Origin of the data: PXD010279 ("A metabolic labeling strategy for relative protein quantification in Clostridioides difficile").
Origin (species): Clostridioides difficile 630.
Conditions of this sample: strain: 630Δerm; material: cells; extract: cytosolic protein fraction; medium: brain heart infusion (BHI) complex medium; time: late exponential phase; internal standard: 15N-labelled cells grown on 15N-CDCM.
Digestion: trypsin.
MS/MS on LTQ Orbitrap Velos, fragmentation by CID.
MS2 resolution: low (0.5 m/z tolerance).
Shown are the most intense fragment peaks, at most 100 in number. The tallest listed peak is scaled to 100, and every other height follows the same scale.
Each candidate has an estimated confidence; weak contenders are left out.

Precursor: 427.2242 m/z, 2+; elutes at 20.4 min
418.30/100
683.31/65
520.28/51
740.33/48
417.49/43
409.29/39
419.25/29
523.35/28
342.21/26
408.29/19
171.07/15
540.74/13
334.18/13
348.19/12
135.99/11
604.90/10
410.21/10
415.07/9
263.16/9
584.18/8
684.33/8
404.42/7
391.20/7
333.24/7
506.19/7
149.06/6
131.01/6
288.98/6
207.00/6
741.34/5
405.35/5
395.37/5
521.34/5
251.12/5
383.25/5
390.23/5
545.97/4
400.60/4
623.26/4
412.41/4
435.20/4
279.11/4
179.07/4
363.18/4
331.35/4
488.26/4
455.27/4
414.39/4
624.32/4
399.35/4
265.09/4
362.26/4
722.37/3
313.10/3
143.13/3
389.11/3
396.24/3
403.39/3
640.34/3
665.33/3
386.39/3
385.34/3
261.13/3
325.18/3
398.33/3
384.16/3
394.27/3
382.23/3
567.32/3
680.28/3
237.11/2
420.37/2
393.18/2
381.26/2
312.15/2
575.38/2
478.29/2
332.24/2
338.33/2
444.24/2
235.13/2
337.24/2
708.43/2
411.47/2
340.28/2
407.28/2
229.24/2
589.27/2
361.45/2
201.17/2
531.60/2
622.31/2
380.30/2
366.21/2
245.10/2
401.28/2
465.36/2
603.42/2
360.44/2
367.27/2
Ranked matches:
* LGYTASNK	0.99
Mods: none; Backbone bonds with an ion: 6 of 7; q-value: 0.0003; From protein: Aminotransferase (aspC, Q18CJ7); Position in protein: 244-251; Organism: Clostridioides difficile; Measured neutral mass: 852.434 Da
Fragment annotation: 135.99: Imm-Y; 143.13: a2; 171.07: b2; 261.13: y2; 334.18: b3; 342.21: y6^2+; 348.19: y3; 418.30: p-H2O^2+; 419.25: y4; 420.37: y4 13C; 435.20: b4; 488.26: b5-H2O; 506.19: b5; 520.28: y5; 521.34: y5 13C; 665.33: y6-H2O; 683.31: y6; 684.33: y6 13C; 722.37: y7-H2O; 740.33: y7; 741.34: y7 13C